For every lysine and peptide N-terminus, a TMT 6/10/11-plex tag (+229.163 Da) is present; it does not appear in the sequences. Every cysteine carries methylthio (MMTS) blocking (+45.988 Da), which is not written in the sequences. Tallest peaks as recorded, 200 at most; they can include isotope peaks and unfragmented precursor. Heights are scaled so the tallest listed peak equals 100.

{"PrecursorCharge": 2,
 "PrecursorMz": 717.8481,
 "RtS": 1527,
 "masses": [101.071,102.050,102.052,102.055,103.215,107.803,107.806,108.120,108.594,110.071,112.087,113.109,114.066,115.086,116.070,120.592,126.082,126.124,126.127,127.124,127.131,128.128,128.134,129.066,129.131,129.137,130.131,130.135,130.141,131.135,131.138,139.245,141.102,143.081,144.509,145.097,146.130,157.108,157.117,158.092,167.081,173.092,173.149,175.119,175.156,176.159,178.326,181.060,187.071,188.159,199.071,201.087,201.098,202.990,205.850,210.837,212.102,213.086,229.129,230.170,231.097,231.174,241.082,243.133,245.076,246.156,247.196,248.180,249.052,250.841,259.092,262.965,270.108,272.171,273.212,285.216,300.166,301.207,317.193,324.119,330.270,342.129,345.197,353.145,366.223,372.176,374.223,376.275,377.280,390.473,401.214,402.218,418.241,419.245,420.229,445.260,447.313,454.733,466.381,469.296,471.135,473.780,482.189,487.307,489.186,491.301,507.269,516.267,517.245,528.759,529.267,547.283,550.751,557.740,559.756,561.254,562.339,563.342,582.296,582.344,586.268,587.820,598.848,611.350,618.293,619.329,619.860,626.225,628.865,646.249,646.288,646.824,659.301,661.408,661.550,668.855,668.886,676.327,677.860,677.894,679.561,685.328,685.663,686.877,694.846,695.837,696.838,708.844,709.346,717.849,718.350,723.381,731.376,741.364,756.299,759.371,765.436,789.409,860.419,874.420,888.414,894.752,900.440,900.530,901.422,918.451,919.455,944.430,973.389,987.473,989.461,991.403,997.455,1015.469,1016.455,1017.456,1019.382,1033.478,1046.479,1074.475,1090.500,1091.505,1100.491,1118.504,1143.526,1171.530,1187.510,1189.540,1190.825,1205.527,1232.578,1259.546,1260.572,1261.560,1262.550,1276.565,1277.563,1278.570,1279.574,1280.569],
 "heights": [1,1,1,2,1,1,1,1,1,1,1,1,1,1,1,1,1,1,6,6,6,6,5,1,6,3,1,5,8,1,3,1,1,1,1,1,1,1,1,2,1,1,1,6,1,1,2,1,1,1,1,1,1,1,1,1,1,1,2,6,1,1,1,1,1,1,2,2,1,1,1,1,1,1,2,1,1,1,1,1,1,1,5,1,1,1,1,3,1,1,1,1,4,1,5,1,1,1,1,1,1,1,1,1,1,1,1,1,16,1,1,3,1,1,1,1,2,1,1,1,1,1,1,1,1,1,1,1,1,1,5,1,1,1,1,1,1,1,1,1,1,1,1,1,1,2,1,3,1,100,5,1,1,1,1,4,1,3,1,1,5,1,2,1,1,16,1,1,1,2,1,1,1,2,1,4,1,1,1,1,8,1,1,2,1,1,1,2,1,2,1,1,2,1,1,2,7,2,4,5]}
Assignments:
- 102.055: E immonium
- 112.087: R-NH3 immonium
- 115.086: internal AA-CO
- 126.124: reporter ion
- 126.127: reporter ion
- 127.124: reporter ion
- 127.131: reporter ion
- 128.128: reporter ion
- 128.134: reporter ion
- 129.131: reporter ion
- 129.137: reporter ion
- 130.131: reporter ion
- 130.135: reporter ion
- 130.141: reporter ion
- 131.135: reporter ion
- 131.138: reporter ion
- 143.081: internal AA
- 145.097: internal TA-CO
- 157.108: y1-H2O
- 158.092: y1-NH3
- 173.092: internal TA
- 175.119: y1
- 213.086: internal ET-H2O
- 229.129: y2-NH3
- 230.170: cleaved tag
- 231.097: internal ET
- 231.174: cleaved tag isotope
- 241.082: internal EE-H2O
- 243.133: internal EL
- 245.076: internal N[+0.9840]E
- 246.156: y2
- 259.092: internal EE
- 300.166: y3-NH3
- 317.193: y3
- 345.197: b1
- 372.176: internal ELE
- 374.223: a2
- 401.214: y4-NH3
- 402.218: b2
- 418.241: y4
- 419.245: y4 isotope
- 517.245: b3
- 529.267: y5-H2O
- 547.283: y5
- 618.293: a4
- 646.288: b4
- 659.301: y6-NH3
- 676.327: y6
- 708.844: p-H2O 2+
- 709.346: p-H2O 2+ isotope
- 717.849: p 2+
- 718.350: p 2+ isotope
- 731.376: a5
- 741.364: b5-H2O
- 759.371: b5
- 789.409: y7
- 860.419: a6
- 888.414: b6
- 900.440: y8-H2O
- 901.422: y8-NH3
- 918.451: y8
- 919.455: y8 isotope
- 989.461: a7
- 1015.469: y9-H2O
- 1016.455: y9-NH3
- 1017.456: b7
- 1033.478: y9
- 1090.500: y10
- 1091.505: y10 isotope
- 1100.491: b8-H2O
- 1118.504: b8
- 1171.530: b9-H2O
- 1189.540: b9
- 1232.578: a10
- 1260.572: b10
Hits:
- DGN[+0.9840]ELEETAAR [0.99]
Mods: deamidation on N3
Precursor mass error: -1.4 ppm
Intensity explained: 77%
From protein: Titin (Ttn, A2ASS6)
Protein positions: 26533-26543
Species: Mus musculus
Measured neutral mass: 1433.682 Da

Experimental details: The biological source of the sample is Mus musculus. For digestion, trypsin was used. Recorded on Orbitrap Fusion Lumos.